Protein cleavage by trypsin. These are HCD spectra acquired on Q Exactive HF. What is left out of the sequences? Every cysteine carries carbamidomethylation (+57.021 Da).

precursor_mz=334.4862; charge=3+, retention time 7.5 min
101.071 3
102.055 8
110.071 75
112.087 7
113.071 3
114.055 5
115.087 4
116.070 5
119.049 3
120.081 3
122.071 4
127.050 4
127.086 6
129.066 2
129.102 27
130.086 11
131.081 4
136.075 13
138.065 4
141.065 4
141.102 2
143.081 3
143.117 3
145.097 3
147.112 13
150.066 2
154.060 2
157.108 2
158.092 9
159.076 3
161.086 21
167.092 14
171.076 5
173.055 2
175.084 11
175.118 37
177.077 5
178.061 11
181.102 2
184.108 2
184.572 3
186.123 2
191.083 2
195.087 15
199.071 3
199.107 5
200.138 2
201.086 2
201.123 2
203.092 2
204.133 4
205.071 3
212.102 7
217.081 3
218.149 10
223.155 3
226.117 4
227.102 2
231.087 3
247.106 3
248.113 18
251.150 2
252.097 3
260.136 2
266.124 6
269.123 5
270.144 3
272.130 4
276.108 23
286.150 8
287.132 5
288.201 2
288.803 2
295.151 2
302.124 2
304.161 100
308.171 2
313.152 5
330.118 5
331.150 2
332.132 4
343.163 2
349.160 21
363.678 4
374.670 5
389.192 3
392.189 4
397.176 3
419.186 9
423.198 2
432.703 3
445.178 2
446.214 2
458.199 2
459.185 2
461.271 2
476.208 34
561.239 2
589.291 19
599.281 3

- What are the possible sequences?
  M(ox)AGHLGDER
Assignment confidence: firm

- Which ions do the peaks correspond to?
  304.161 is y2+; 110.071 is immonium H; 175.118 is y1+; 476.208 is y4+; 349.160 is b4-CH4SO+; 589.291 is y5+; 195.087 is int GH; 167.092 is int GH-CO; 158.092 is y1-NH3+; 419.186 is y3+; 286.150 is y2-H2O+; 102.055 is immonium E; 112.087 is immonium R-NH3; 212.102 is b3-CH4SO+; 266.124 is int AGH; 287.132 is y2-NH3+; 313.152 is precursor-CH4SO+++; 392.189 is y7++; 363.678 is y6++; 101.071 is int AG-CO; 223.155 is int HL-CO; 308.171 is int GHL; 129.066 is int AG; 173.055 is int GD; 251.150 is int HL; 459.185 is y4-NH3+; 458.199 is y4-H2O+; 423.198 is int HLGD; 157.108 is y1-H2O+; 191.083 is a2+; 295.151 is y5++

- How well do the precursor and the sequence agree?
  Calc. m/z 334.4872, error -2.8 ppm.

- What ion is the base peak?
  You are looking at y2+ at m/z 304.161, which corresponds to the last 2 residues (ER), charge 1+.